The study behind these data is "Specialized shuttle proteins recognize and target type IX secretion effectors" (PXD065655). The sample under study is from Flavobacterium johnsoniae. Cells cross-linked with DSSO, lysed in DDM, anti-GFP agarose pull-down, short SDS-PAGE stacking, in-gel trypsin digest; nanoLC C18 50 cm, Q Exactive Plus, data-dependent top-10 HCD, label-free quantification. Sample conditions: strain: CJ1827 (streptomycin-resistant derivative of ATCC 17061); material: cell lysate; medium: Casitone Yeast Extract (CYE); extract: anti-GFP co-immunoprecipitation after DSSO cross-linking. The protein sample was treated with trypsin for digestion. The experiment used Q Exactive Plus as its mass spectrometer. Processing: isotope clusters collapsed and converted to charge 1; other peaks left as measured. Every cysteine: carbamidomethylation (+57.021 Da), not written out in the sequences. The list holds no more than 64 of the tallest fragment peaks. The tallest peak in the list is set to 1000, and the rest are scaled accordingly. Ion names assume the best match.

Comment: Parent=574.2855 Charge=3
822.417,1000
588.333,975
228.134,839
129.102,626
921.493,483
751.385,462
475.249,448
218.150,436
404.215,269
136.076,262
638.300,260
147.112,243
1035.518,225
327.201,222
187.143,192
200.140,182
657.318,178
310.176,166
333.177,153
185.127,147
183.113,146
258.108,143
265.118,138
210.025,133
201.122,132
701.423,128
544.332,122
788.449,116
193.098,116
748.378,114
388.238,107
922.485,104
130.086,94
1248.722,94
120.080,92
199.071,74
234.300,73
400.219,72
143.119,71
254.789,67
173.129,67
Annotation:
129.102  y1-H2O
130.086  y1-NH3
147.112  y1
183.113  b2-NH3
200.140  b2
201.122  y2-NH3
218.150  y2
258.108  internal AAD
333.177  y3
400.219  b4
404.215  y4
475.249  y5
588.333  y6
657.318  b7
701.423  y7
788.449  y8
Interpretation: AKAEAADM[Oxidation]ESILAADAK 0.99
Modified residues: oxidation on M8 | Molecular formula: C71H121N19O28S | Error: -0.1 ppm | Matched intensity: 44% | Bond coverage: 11 of 16 | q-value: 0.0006 | Source protein: Protein involved in gliding motility SprD (SAMN05444388_108159, A0A1M5RII7) | Protein positions: 646-662 | Neutral mass: 1719.835 Da